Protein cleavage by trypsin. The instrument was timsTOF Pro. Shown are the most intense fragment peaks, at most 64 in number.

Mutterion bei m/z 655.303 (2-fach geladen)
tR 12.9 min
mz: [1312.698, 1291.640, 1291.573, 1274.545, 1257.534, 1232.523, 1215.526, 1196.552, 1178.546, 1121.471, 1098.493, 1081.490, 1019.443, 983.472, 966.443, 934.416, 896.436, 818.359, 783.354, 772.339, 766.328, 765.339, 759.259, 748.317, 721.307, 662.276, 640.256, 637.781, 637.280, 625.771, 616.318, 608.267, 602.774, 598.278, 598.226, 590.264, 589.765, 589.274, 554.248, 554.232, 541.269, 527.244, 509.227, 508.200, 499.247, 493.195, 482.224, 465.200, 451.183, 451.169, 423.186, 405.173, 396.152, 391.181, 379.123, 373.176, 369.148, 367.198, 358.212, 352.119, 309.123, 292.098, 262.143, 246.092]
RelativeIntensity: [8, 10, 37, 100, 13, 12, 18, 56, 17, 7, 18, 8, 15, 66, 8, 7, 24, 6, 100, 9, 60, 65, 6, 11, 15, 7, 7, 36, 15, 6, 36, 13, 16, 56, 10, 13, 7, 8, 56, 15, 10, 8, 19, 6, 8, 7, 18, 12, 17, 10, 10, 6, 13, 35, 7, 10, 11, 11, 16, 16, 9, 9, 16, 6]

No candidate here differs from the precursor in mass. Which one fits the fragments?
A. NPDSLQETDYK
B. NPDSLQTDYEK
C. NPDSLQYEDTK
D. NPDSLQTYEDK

D
Series b and y, matched ions: 6 for A, 7 for B, 7 for C and 9 for D.

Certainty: 99%
Identified fragments: y2 (262.143); b3-H2O (309.123); y3-H2O (373.176); y3 (391.181); b4-H2O (396.152); b5-H2O (509.227); b5 (527.244); y4 (554.248); y10-H2O++ (589.274); y10-NH3++ (589.765); y10++ (598.278); y5-H2O (637.280); y6-H2O (765.339); y6-NH3 (766.328); y6 (783.354); y7 (896.436); y8-NH3 (966.443); y8 (983.472); y9 (1098.493)